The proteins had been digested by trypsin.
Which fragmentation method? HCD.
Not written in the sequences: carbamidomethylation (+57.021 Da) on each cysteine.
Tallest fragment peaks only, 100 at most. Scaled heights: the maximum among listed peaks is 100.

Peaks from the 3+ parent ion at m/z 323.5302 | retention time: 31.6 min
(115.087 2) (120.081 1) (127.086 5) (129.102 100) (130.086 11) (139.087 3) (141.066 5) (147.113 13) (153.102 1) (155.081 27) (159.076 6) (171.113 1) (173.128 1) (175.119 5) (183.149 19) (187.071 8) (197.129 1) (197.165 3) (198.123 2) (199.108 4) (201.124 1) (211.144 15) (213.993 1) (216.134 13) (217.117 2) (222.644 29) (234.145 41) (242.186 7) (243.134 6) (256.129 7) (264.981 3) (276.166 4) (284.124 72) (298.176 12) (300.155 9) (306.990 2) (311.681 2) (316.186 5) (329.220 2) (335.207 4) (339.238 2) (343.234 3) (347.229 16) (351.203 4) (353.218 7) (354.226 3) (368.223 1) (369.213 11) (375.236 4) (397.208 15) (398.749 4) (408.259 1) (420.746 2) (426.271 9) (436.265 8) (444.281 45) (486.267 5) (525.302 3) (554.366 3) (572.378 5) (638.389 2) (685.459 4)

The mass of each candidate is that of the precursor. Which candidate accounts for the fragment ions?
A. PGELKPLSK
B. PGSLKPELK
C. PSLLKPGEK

A (PGELKPLSK). Matched fragment ions of the b and y series: 15 for A, 3 for B and 3 for C.

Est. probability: 0.99
Marked peaks: 127.086 is a2; 129.102 is y1-H2O; 130.086 is y1-NH3; 147.113 is y1; 155.081 is b2; 159.076 is GE-CO internal; 173.128 is LS-CO internal; 183.149 is PL-CO internal; 187.071 is GE internal; 201.124 is LS internal; 211.144 is PL internal; 216.134 is y2-H2O; 217.117 is y2-NH3; 222.644 is y4 2+; 234.145 is y2; 242.186 is LK internal; 243.134 is EL internal; 256.129 is a3; 284.124 is b3; 298.176 is PLS internal; 300.155 is GEL internal; 311.681 is b6 2+; 329.220 is y3-H2O; 339.238 is LKP internal; 343.234 is y6 2+; 347.229 is y3; 368.223 is b7 2+; 369.213 is a4; 397.208 is b4; 398.749 is y7-H2O 2+; 426.271 is y4-H2O; 436.265 is y8 2+; 444.281 is y4; 525.302 is b5; 554.366 is y5-H2O; 572.378 is y5; 685.459 is y6